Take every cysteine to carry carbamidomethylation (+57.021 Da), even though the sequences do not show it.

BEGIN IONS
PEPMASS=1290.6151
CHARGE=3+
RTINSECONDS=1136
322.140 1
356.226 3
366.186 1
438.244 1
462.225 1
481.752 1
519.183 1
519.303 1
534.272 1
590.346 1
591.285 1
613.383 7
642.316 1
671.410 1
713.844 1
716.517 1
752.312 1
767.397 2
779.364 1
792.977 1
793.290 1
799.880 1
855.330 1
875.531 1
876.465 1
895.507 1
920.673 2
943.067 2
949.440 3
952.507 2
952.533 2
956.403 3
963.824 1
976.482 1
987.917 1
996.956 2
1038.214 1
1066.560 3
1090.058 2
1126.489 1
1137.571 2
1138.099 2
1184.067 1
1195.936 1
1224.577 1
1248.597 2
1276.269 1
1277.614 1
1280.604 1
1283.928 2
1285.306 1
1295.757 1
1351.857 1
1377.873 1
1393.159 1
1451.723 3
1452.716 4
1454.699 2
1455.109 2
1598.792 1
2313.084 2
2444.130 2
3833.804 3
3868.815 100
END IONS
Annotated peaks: y6+ (767.397) | y8+ (952.507) | y9+ (1066.560) | y19+ (2313.084) | y20+ (2444.130) | b3+ (356.226) | b6+ (671.410) | b8++ (481.752) | b11+ (1277.614) | b17-NH3++ (996.956) | b23-NH3++ (1393.159) | prec-H2O+++ (1283.928)
Candidate peptides:
#1 KQVTLTCMVTDFMPEDIYVEWTNNGKTELNYK at M+2, 80%
#2 KQVTLTCMVTDFMPEDIYVEWTNN[Deamidated]GKTELNYK at M+1, 5%
#3 other, 15%

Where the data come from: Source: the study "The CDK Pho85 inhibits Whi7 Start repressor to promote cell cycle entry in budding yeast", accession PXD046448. Sampled organism(s): Saccharomyces cerevisiae. Anti-HA immunoprecipitation of Whi7-HA, SP3 cleanup, trypsin digestion, TiO2 phosphopeptide enrichment, Evosep One LC, timsTOF Flex ddaPASEF positive mode. Sample details: genotype: wild type. Proteolytic enzyme: trypsin.